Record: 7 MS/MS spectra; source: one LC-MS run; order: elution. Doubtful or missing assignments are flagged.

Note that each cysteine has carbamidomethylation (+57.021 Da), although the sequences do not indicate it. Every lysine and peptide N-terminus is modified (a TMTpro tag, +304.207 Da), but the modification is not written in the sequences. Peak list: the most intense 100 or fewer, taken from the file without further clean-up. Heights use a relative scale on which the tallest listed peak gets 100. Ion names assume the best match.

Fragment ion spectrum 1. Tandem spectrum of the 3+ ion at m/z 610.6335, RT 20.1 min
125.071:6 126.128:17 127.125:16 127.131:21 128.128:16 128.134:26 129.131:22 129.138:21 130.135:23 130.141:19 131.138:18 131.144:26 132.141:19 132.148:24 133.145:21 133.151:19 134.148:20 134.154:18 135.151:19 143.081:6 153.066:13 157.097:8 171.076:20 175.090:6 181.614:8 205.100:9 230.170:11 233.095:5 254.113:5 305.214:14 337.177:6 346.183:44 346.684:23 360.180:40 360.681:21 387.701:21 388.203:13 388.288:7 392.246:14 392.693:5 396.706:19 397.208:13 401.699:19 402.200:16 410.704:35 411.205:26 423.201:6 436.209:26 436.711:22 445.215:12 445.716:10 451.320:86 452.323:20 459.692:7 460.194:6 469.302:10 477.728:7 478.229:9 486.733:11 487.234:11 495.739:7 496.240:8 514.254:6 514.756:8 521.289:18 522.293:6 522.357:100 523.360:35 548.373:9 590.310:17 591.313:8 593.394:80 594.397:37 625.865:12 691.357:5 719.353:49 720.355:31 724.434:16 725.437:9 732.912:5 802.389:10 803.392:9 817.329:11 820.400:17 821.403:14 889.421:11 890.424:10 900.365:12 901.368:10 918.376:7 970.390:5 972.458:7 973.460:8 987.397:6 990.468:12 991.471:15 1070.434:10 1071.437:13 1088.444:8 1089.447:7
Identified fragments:
- y1, 451.320
- y2, 522.357
- y3, 593.394
- y4, 724.434
- b1, 392.246
- b2, 521.289
- b4, 817.329
- b5, 918.376
- b3-H3PO4, 590.310
- b4-H3PO4, 719.353
- b5-H3PO4, 820.400
- b5-H2O, 900.365
- b6-H2O, 987.397
- b7-H2O, 1088.444
- int AA, 143.081
- int TM-CO, 205.100
- int TM, 233.095
- whole tag, 305.214
- reporter ion, 126.128
- reporter ion, 127.125
- reporter ion, 127.131
- reporter ion, 128.128
- reporter ion, 128.134
- reporter ion, 129.131
- reporter ion, 129.138
- reporter ion, 130.135
- reporter ion, 130.141
- reporter ion, 131.138
- reporter ion, 131.144
- reporter ion, 132.141
- reporter ion, 132.148
- reporter ion, 133.145
- reporter ion, 133.151
- reporter ion, 134.148
- reporter ion, 134.154
- reporter ion, 135.151
- y1 13C, 452.323
- b2 13C, 522.293
- y2 13C, 523.360
- b3-H3PO4 13C, 591.313
- y3 13C, 594.397
- b4-H3PO4 13C, 720.355
- y4 13C, 725.437
- b5-H3PO4 13C, 821.403
- b5-H2O 13C, 901.368
- b7-H2O 13C, 1089.447
Hits:
  SES[Phospho]ETSTMAAK [firm, 99%]
Chemical formula: C60[13C]14H127N14[15N]4O30PS
Precursor error: +0.6 ppm
Share of listed intensity explained: 59%
Taxon: Homo sapiens
Measured neutral mass: 1828.879 Da

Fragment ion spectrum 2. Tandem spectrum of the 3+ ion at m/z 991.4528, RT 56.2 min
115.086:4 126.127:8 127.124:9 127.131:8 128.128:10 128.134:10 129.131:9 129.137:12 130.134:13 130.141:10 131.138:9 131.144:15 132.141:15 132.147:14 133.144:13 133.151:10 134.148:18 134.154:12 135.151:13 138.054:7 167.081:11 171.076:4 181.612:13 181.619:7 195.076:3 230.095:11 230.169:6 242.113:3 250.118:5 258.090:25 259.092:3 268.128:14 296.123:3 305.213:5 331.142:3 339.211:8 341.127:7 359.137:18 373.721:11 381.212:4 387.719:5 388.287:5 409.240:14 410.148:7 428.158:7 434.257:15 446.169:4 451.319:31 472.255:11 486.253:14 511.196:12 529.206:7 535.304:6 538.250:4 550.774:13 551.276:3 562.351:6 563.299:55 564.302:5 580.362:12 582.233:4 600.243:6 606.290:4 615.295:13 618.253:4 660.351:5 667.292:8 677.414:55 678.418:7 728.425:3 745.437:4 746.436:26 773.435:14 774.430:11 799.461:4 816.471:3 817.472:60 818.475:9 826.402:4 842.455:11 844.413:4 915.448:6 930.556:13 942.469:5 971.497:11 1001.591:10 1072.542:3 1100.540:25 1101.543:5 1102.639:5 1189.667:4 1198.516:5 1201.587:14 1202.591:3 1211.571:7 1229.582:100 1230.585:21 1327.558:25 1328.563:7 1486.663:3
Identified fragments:
- y1, 451.319
- y2, 580.362
- y3, 677.414
- y3 2+, 339.211
- y4, 844.413
- y5, 915.448
- b1, 434.257
- b2, 563.299
- b3, 660.351
- b4, 773.435
- b7, 1198.516
- b8, 1327.558
- y2-H2O, 562.351
- y4-H3PO4, 746.436
- y4-H2O, 826.402
- y4-H3PO4 2+, 373.721
- y5-H3PO4, 817.472
- y5-H3PO4 2+, 409.240
- y6-H3PO4, 930.556
- y7-H3PO4, 1001.591
- y8-H3PO4, 1102.639
- y9-H3PO4, 1189.667
- b5-H3PO4, 842.455
- b6-H3PO4, 971.497
- b7-H3PO4, 1100.540
- b8-H3PO4, 1229.582
- b10-H3PO4, 1486.663
- a2, 535.304
- a4, 745.437
- int PC-CO, 230.095
- int PC, 258.090
- int EE, 259.092
- int PCT-H2O, 341.127
- int PCT, 359.137
- int PCTS, 446.169
- int PCTSTA, 618.253
- whole tag, 305.213
- reporter ion, 126.127
- reporter ion, 127.124
- reporter ion, 127.131
- reporter ion, 128.128
- reporter ion, 128.134
- reporter ion, 129.131
- reporter ion, 129.137
- reporter ion, 130.134
- reporter ion, 130.141
- reporter ion, 131.138
- reporter ion, 131.144
- reporter ion, 132.141
- reporter ion, 132.147
- reporter ion, 133.144
- reporter ion, 133.151
- reporter ion, 134.148
- reporter ion, 134.154
- reporter ion, 135.151
- b2 13C, 564.302
- y3 13C, 678.418
- y5-H3PO4 13C, 818.475
- b7-H3PO4 13C, 1101.543
- b8-H3PO4 13C, 1230.585
- b8 13C, 1328.563
Hits:
  EEPLS[Phospho]EEEPCTSTAIAS[Phospho]PEK [firm, 99%]
Chemical formula: C107[13C]14H198N24[15N]4O51P2S
Precursor error: +1.9 ppm
Share of listed intensity explained: 77%
Taxon: Homo sapiens
Measured neutral mass: 2971.337 Da

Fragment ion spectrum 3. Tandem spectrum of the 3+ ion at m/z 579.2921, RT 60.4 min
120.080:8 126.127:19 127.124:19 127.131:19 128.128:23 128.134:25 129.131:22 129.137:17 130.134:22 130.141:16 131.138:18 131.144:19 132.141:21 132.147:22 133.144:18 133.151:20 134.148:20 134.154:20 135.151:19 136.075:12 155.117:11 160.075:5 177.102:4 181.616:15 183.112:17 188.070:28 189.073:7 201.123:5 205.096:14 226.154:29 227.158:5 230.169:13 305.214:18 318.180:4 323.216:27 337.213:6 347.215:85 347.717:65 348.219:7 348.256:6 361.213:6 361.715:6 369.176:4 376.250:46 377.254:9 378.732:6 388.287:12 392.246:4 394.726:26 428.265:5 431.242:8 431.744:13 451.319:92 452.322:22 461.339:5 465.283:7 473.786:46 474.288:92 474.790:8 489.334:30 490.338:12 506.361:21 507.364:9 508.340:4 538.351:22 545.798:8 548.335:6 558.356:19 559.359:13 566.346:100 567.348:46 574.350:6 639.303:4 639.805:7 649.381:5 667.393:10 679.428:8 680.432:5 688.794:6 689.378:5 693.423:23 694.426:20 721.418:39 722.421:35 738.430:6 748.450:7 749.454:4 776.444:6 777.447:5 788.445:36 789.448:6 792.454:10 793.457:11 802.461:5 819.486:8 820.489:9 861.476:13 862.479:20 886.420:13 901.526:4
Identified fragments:
- y1, 451.319
- y2, 566.346
- y3, 679.428
- b1, 376.250
- b2, 489.334
- y2-H2O, 548.335
- y4-H3PO4, 748.450
- y5-H3PO4, 819.486
- b3-H3PO4, 558.356
- b4-H3PO4, 721.418
- b5-H3PO4, 792.454
- a1, 348.256
- a2, 461.339
- imm Y, 136.075
- whole tag, 305.214
- reporter ion, 126.127
- reporter ion, 127.124
- reporter ion, 127.131
- reporter ion, 128.128
- reporter ion, 128.134
- reporter ion, 129.131
- reporter ion, 129.137
- reporter ion, 130.134
- reporter ion, 130.141
- reporter ion, 131.138
- reporter ion, 131.144
- reporter ion, 132.141
- reporter ion, 132.147
- reporter ion, 133.144
- reporter ion, 133.151
- reporter ion, 134.148
- reporter ion, 134.154
- reporter ion, 135.151
- b1 13C, 377.254
- y1 13C, 452.322
- b2 13C, 490.338
- b3-H3PO4 13C, 559.359
- y2 13C, 567.348
- y3 13C, 680.432
- b4-H3PO4 13C, 722.421
- y4-H3PO4 13C, 749.454
Hits:
  ALS[Phospho]YAS[Phospho]LDK [firm, 99%]
Chemical formula: C59[13C]14H122N12[15N]4O27P2
Precursor error: +3.1 ppm
Share of listed intensity explained: 51%
Taxon: Homo sapiens
Measured neutral mass: 1734.854 Da

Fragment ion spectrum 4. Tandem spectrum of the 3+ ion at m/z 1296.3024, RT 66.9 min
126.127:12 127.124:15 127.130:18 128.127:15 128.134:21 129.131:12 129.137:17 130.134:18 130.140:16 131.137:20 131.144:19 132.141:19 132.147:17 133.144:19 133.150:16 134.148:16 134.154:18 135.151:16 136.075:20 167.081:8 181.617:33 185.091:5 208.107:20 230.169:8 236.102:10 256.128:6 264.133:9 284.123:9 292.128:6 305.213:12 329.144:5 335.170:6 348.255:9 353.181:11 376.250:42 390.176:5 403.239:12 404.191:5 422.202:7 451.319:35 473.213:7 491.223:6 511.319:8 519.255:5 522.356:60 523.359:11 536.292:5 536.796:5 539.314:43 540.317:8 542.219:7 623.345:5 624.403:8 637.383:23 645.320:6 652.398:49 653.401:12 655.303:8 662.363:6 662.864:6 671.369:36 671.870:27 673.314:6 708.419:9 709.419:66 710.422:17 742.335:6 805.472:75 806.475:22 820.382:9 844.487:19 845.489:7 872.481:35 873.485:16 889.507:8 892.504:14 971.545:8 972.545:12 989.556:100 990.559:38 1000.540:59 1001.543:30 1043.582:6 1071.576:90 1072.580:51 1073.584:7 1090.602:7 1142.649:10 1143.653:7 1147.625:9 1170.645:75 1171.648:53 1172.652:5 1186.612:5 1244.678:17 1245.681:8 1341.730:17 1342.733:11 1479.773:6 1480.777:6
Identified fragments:
- y1, 451.319
- y2, 522.356
- y3, 637.383
- y4, 708.419
- y5, 805.472
- y5 2+, 403.239
- y6, 892.504
- y7, 989.556
- y8, 1090.602
- y9, 1147.625
- y10, 1244.678
- y11, 1341.730
- y11 2+, 671.369
- b1, 376.250
- b2, 539.314
- b3, 652.398
- b4, 709.419
- b5, 872.481
- b6, 1000.540
- b7, 1071.576
- b8, 1170.645
- y7-H2O, 971.545
- y11-H2O 2+, 662.363
- a1, 348.255
- a2, 511.319
- a3, 624.403
- a5, 844.487
- a6, 972.545
- a7, 1043.582
- a8, 1142.649
- int PS-H2O, 167.081
- int PS, 185.091
- int PGT, 256.128
- int YQ-CO, 264.133
- int PAD, 284.123
- int YQ, 292.128
- int PSGS, 329.144
- int PPGT, 353.181
- imm Y, 136.075
- whole tag, 305.213
- reporter ion, 126.127
- reporter ion, 127.124
- reporter ion, 127.130
- reporter ion, 128.127
- reporter ion, 128.134
- reporter ion, 129.131
- reporter ion, 129.137
- reporter ion, 130.134
- reporter ion, 130.140
- reporter ion, 131.137
- reporter ion, 131.144
- reporter ion, 132.141
- reporter ion, 132.147
- reporter ion, 133.144
- reporter ion, 133.150
- reporter ion, 134.148
- reporter ion, 134.154
- reporter ion, 135.151
- y2 13C, 523.359
- b2 13C, 540.317
- b3 13C, 653.401
- y11-H2O 2+ 13C, 662.864
- y11 2+ 13C, 671.870
- b4 13C, 710.422
- y5 13C, 806.475
- a5 13C, 845.489
- b5 13C, 873.485
- y7 13C, 990.559
- b6 13C, 1001.543
- b7 13C, 1072.580
- b7 13C2, 1073.584
- a8 13C, 1143.653
- b8 13C, 1171.648
- b8 13C2, 1172.652
- y10 13C, 1245.681
- y11 13C, 1342.733
Hits:
  AYLGYQAVPSGSSGSLSTSSSSS[Phospho]PPGTPSPADAK [speculative, 20%]
  AYLGYQAVPS[Phospho]GSSGSLSTSSSSSPPGTPSPADAK [speculative, 10%]
  AYLGYQAVPSGS[Phospho]SGSLSTSSSSSPPGTPSPADAK [speculative, 10%]
  AYLGYQAVPSGSS[Phospho]GSLSTSSSSSPPGTPSPADAK [speculative, 10%]
Measured neutral mass: 3885.885 Da

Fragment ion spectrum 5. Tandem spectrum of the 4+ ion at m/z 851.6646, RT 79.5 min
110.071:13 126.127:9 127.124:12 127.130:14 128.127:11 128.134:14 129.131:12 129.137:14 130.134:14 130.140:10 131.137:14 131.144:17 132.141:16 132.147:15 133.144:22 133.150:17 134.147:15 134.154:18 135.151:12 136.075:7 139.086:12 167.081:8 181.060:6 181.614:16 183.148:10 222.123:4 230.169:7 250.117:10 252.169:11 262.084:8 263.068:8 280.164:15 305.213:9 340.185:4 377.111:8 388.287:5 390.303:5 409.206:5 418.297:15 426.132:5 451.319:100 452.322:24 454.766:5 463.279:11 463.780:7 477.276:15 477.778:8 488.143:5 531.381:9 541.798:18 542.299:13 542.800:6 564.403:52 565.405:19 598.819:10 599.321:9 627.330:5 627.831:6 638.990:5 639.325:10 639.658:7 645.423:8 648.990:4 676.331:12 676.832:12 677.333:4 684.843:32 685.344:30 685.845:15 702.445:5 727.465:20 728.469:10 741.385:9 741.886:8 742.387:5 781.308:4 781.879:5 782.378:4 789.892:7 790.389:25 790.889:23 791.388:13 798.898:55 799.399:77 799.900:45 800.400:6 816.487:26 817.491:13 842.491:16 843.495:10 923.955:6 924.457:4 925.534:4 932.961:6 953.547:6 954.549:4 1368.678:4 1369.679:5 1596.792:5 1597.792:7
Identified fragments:
- y1, 451.319
- y2, 564.403
- y3, 727.465
- y4, 842.491
- b1, 418.297
- b2, 531.381
- b3, 645.423
- b4, 702.445
- b5, 816.487
- b6, 953.547
- b6 2+, 477.276
- b7 2+, 541.798
- b8 2+, 598.819
- b9 2+, 627.330
- b10, 1368.678
- b10 2+, 684.843
- b11 2+, 741.385
- b12, 1596.792
- b12 2+, 798.898
- y5-CH4SO, 925.534
- b10-NH3 2+, 676.331
- b12-H2O 2+, 789.892
- b12-NH3 2+, 790.389
- a1, 390.303
- int NM[Oxidation], 262.084
- int M[Oxidation]D, 263.068
- int PLE, 340.185
- int NM[Oxidation]D, 377.111
- int M[Oxidation]DY, 426.132
- imm H, 110.071
- imm Y, 136.075
- whole tag, 305.213
- reporter ion, 126.127
- reporter ion, 127.124
- reporter ion, 127.130
- reporter ion, 128.127
- reporter ion, 128.134
- reporter ion, 129.131
- reporter ion, 129.137
- reporter ion, 130.134
- reporter ion, 130.140
- reporter ion, 131.137
- reporter ion, 131.144
- reporter ion, 132.141
- reporter ion, 132.147
- reporter ion, 133.144
- reporter ion, 133.150
- reporter ion, 134.147
- reporter ion, 134.154
- reporter ion, 135.151
- y1 13C, 452.322
- b6 2+ 13C, 477.778
- b7 2+ 13C, 542.299
- b7 2+ 13C2, 542.800
- y2 13C, 565.405
- b8 2+ 13C, 599.321
- b9 2+ 13C, 627.831
- b10-NH3 2+ 13C, 676.832
- b10-NH3 2+ 13C2, 677.333
- b10 2+ 13C, 685.344
- b10 2+ 13C2, 685.845
- y3 13C, 728.469
- b11 2+ 13C, 741.886
- b11 2+ 13C2, 742.387
- b12-NH3 2+ 13C, 790.889
- b12-NH3 2+ 13C2, 791.388
- b12 2+ 13C, 799.399
- b12 2+ 13C2, 799.900
- b12 2+ 13C3, 800.400
- b5 13C, 817.491
- y4 13C, 843.495
- b6 13C, 954.549
- b10 13C, 1369.679
- b12 13C, 1597.792
Hits:
  LLNGNHENGDLDPTS[Phospho]PLENM[Oxidation]DYIK [good, 90%]
  LLNGNHENGDLDPT[Phospho]SPLENM[Oxidation]DYIK [speculative, 10%]
Chemical formula: C131[13C]14H230N33[15N]4O52PS
Precursor error: -0.2 ppm
Share of listed intensity explained: 86%
Taxon: Homo sapiens
Measured neutral mass: 3402.629 Da

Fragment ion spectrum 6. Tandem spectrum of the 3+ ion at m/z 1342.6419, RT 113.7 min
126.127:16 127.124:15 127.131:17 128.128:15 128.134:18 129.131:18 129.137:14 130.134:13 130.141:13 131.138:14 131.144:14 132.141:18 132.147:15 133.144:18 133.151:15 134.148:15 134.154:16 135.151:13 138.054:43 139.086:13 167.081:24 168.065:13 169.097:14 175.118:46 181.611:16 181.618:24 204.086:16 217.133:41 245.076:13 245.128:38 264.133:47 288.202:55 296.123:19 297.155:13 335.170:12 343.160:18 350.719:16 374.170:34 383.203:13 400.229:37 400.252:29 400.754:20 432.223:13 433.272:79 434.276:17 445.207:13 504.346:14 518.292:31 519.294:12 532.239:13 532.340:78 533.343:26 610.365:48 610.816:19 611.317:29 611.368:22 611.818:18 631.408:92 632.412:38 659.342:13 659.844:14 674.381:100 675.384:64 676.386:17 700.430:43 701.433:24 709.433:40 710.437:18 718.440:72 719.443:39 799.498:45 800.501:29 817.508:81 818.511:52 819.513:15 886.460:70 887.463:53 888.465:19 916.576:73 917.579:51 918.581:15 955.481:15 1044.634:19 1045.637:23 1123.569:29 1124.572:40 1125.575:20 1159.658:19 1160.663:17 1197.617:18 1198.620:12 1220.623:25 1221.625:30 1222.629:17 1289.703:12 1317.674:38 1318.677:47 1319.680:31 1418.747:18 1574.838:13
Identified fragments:
- y1, 175.118
- y2, 288.202
- y4, 518.292
- y6, 674.381
- y8, 886.460
- b1, 433.272
- b2, 532.340
- b3, 631.408
- b4, 718.440
- b5, 817.508
- b6, 916.576
- b7, 1044.634
- b8, 1159.658
- y9-H3PO4, 955.481
- y11-H3PO4, 1123.569
- y12-H3PO4, 1220.623
- y12-H3PO4 2+, 610.816
- y13-H3PO4, 1317.674
- y13-H3PO4 2+, 659.342
- b4-H2O, 700.430
- b5-H2O, 799.498
- a2, 504.346
- int PA, 169.097
- int PF-CO, 217.133
- int DE, 245.076
- int PF, 245.128
- int VQD, 343.160
- int PFE, 374.170
- int PFEA, 445.207
- int PFEAS, 532.239
- reporter ion, 126.127
- reporter ion, 127.124
- reporter ion, 127.131
- reporter ion, 128.128
- reporter ion, 128.134
- reporter ion, 129.131
- reporter ion, 129.137
- reporter ion, 130.134
- reporter ion, 130.141
- reporter ion, 131.138
- reporter ion, 131.144
- reporter ion, 132.141
- reporter ion, 132.147
- reporter ion, 133.144
- reporter ion, 133.151
- reporter ion, 134.148
- reporter ion, 134.154
- reporter ion, 135.151
- b1 13C, 434.276
- y4 13C, 519.294
- b2 13C, 533.343
- b3 13C, 632.412
- y13-H3PO4 2+ 13C, 659.844
- y6 13C, 675.384
- y6 13C2, 676.386
- b4-H2O 13C, 701.433
- b4 13C, 719.443
- b5-H2O 13C, 800.501
- b5 13C, 818.511
- b5 13C2, 819.513
- y8 13C, 887.463
- y8 13C2, 888.465
- b6 13C, 917.579
- b6 13C2, 918.581
- b7 13C, 1045.637
- b8 13C, 1160.663
- y12-H3PO4 13C, 1221.625
- y12-H3PO4 13C2, 1222.629
- y13-H3PO4 13C, 1318.677
- y13-H3PO4 13C2, 1319.680
Hits:
  QVVSVVQDEEVGLPFEASPES[Phospho]PPPAS[Phospho]PDGVTEIR [fair, 70%]
  QVVSVVQDEEVGLPFEAS[Phospho]PESPPPAS[Phospho]PDGVTEIR [speculative, 30%]
Taxon: Homo sapiens
Measured neutral mass: 4024.904 Da

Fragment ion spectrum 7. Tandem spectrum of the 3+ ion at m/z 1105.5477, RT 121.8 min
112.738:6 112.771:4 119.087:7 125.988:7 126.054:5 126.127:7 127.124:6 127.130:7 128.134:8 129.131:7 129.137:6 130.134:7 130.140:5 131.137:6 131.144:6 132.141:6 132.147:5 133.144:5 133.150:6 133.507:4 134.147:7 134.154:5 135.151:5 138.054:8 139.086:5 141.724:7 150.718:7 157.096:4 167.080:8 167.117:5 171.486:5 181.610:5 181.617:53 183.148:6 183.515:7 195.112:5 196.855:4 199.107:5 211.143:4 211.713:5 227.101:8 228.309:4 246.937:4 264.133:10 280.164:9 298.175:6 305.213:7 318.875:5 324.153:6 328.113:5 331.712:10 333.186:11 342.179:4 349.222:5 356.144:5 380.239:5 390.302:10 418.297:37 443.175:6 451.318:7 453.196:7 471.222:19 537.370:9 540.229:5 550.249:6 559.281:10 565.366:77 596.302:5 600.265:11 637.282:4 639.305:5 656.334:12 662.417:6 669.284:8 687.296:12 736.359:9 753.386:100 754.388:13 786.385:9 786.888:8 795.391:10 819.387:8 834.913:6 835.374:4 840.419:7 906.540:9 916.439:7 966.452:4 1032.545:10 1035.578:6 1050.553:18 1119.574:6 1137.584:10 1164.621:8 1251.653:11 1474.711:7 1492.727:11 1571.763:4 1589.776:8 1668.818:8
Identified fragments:
- y3, 333.186
- y5, 559.281
- y6, 656.334
- y7, 753.386
- y8, 840.419
- y10, 1050.553
- y11, 1137.584
- y14, 1492.727
- y15, 1589.776
- y15 2+, 795.391
- b1, 418.297
- b2, 565.366
- b3, 662.417
- b5, 906.540
- b6, 1035.578
- b7, 1164.621
- b8, 1251.653
- y6-NH3, 639.305
- y7-NH3, 736.359
- y10-H2O, 1032.545
- y11-H2O, 1119.574
- y14-H2O, 1474.711
- y15-H2O, 1571.763
- y15-H2O 2+, 786.385
- y16-H2O, 1668.818
- y16-H2O 2+, 834.913
- a1, 390.302
- a2, 537.370
- int PP-CO, 167.117
- int PL-CO, 183.148
- int PP, 195.112
- int PE-CO, 199.107
- int PL, 211.143
- int PE, 227.101
- int SPL-H2O, 280.164
- int SPL, 298.175
- int PPE, 324.153
- int FPP, 342.179
- int PEE, 356.144
- int EESP, 443.175
- int PPEE, 453.196
- int PPFE, 471.222
- int PPEES, 540.229
- int PPPEE, 550.249
- int PPFEE, 600.265
- int PPPEES, 637.282
- int PPFEES, 687.296
- whole tag, 305.213
- reporter ion, 126.127
- reporter ion, 127.124
- reporter ion, 127.130
- reporter ion, 128.134
- reporter ion, 129.131
- reporter ion, 129.137
- reporter ion, 130.134
- reporter ion, 130.140
- reporter ion, 131.137
- reporter ion, 131.144
- reporter ion, 132.141
- reporter ion, 132.147
- reporter ion, 133.144
- reporter ion, 133.150
- reporter ion, 134.147
- reporter ion, 134.154
- reporter ion, 135.151
- y7 13C, 754.388
- y15-H2O 2+ 13C, 786.888
Hits:
  LFPPFEESPLS[Phospho]PPPEESPLSPPPEASR [fair, 75%]
  LFPPFEESPLSPPPEES[Phospho]PLSPPPEASR [speculative, 20%]
Taxon: Homo sapiens
Measured neutral mass: 3313.621 Da

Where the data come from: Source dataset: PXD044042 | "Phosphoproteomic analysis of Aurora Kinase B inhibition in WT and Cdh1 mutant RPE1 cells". The biological material was derived from Homo sapiens. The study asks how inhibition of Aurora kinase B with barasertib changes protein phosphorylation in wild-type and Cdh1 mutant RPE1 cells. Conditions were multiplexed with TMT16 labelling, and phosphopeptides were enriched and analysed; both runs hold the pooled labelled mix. Peptides were generated by digestion with trypsin. Run on Orbitrap Eclipse, fragmented with HCD.